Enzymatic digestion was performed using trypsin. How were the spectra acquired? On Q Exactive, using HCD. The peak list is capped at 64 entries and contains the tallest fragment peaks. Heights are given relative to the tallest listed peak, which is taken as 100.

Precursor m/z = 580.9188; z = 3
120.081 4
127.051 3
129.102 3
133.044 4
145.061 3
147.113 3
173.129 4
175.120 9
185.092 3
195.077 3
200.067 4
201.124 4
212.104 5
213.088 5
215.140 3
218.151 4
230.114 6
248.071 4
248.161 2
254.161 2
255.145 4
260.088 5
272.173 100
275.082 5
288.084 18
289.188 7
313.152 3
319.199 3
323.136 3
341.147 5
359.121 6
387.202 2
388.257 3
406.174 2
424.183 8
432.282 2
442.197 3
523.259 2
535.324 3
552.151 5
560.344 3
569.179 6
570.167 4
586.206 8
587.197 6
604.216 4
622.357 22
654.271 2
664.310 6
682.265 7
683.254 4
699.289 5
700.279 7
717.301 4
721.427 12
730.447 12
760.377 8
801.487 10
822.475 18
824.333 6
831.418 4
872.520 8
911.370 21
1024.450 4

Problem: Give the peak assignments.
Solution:
y1 +R	175.120
y2 +P	272.173
y3 +D	387.202
y5 +NY	664.310
y6 +C[Carbamidomethyl]	824.333
y7 +S	911.370
y8 +I	1024.450
b2 +C[Carbamidomethyl]N	275.082
b6	604.216
b7 +I	717.301
y2-H2O	254.161
y2-NH3	255.145
b6-H2O	586.206
b7-H2O	699.289
b7-NH3	700.279
a1	133.044
internal IS-CO	173.129
internal DP-CO	185.092
internal IS	201.124
internal DP	213.088
internal TI	215.140
internal SC[Carbamidomethyl]	248.071

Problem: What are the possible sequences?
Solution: C[Carbamidomethyl]NNGGTIISC[Carbamidomethyl]NYDPR [secure, 99%]